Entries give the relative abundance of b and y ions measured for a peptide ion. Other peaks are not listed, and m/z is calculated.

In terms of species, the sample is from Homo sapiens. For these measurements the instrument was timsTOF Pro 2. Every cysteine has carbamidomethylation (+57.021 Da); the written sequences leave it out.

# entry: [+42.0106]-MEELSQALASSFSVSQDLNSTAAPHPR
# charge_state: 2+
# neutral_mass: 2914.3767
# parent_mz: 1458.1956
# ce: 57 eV
432.144 : 92% b3 / 506.283 : 25% y4 / 545.228 : 22% b4 /
577.320 : 49% y5 / 632.260 : 20% b5 / 648.358 : 100% y6 /
749.405 : 27% y7 / 944.439 : 47% b8 / 950.480 : 75% y9 /
1015.477 : 55% b9 / 1579.782 : 22% y15

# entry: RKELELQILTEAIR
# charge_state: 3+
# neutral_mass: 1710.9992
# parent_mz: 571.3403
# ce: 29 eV
414.246 : 39% b3 / 449.261 : 65% b7^2 / 488.283 : 61% y4 /
505.803 : 56% b8^2 / 589.330 : 100% y5 / 656.373 : 63% b5 /
702.414 : 68% y6 / 769.451 : 12% b13^2 / 769.457 : 31% b6 /
815.499 : 33% y7 / 897.515 : 68% b7 / 943.557 : 24% y8 /
1010.599 : 12% b8

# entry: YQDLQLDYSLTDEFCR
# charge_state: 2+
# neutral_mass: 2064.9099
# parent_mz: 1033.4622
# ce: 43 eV
292.129 : 25% b2 / 407.156 : 32% b3 / 482.218 : 75% y3 /
520.240 : 68% b4 / 611.261 : 26% y4 / 648.299 : 62% b5 /
726.288 : 48% y5 / 761.383 : 100% b6 / 827.335 : 54% y6 /
876.410 : 56% b7 / 940.419 : 13% y7 / 1027.451 : 13% y8 /
1039.473 : 13% b8 / 1190.515 : 28% y9 / 1305.542 : 15% y10 /
1418.626 : 15% y11 / 1546.684 : 33% y12

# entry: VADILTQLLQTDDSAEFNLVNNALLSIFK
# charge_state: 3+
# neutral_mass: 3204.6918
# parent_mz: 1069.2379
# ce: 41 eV
407.265 : 30% y3 / 607.381 : 67% y5 / 854.498 : 20% b8 /
905.545 : 81% y8 / 1019.588 : 19% y9 / 1056.036 : 59% y19^2 /
1118.657 : 100% y10 / 1196.688 : 19% b11 / 1231.741 : 19% y11 /
1233.150 : 56% y22^2 / 1345.784 : 46% y12